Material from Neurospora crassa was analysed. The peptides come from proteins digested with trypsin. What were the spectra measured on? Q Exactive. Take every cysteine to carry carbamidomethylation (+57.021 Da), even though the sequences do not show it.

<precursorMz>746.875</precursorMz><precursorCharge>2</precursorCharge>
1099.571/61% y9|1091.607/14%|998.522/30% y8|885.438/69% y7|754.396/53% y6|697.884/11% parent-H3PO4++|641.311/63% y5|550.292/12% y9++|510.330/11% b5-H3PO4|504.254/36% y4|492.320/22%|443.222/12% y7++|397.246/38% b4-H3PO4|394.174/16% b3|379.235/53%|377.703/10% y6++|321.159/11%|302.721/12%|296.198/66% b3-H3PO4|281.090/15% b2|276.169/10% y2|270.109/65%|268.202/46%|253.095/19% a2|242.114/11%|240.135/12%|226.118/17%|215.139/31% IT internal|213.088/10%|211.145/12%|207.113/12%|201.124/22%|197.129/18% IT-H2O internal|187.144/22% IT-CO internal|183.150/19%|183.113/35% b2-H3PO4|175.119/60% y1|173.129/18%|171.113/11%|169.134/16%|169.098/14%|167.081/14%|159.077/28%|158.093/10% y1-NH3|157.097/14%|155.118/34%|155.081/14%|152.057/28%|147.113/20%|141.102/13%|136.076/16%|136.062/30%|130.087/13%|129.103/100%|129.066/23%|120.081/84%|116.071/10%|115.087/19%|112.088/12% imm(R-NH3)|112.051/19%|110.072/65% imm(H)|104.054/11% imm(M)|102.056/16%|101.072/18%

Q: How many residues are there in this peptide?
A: The peptide is 12 residues long.

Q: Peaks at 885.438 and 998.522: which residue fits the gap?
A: Gap: 113.084 | Match: leucine or isoleucine (L/I) | Residue mass: 113.084

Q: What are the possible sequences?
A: {"S(ph)LITLMLHNNTR": 0.90}